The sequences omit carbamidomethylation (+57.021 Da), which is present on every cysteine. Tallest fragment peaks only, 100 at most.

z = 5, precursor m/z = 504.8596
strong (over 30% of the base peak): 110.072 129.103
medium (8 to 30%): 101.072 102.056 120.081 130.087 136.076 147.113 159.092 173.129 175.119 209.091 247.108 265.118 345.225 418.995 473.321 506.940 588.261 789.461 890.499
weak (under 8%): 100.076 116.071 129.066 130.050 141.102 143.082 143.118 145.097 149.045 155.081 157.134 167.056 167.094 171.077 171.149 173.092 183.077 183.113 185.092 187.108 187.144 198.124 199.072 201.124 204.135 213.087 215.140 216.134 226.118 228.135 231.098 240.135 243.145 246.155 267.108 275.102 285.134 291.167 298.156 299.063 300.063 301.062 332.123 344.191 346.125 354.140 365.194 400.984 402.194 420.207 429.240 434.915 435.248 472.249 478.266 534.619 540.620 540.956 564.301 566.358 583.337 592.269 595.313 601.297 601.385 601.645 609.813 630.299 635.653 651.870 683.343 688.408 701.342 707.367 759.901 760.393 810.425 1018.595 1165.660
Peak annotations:
175.119  y1 +R
246.155  y2 +A
345.225  y3 +V
473.321  y4 +K
601.385  y5 +Q
688.408  y6 +S
789.461  y7 +T
890.499  y8 +T
1018.595  y9 +K
1165.660  y10 +F
583.337  y10^2
651.870  y11^2 +H
434.915  y11^3
759.901  y13^2 +SE
506.940  y13^3
810.425  y14^2 +T
540.620  y14^3
564.301  y15^3 +A
683.343  y18^3 +DLE
243.145  b2 +NK
344.191  b3 +T
588.261  b5 +ED
701.342  b6 +L
226.118  b2-NH3
346.125  int. TED
354.140  int. SEH
478.266  int. FKTT
101.072  imm Q
102.056  imm E
110.072  imm H
120.081  imm F
540.956  y14^3 M+1
Proposed peptide: NKTEDLEATSEHFKTTSQKVAR
Probability correct: 0.99
Modifications: none | Calculated monoisotopic mass: 2519.2616 Da | Protein: Vesicle-associated membrane protein 8 (VAMP8, Q9BV40) | Residues: 46-67

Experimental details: Taxonomy: Homo sapiens. Recorded for this sample: material: peripheral blood mononuclear cells; treatment: inflammatory stimulation; extract: cytoplasmic protein fraction; method: Q Exactive, shotgun LC-MS/MS. The digestion used trypsin. The fragmentation method was HCD.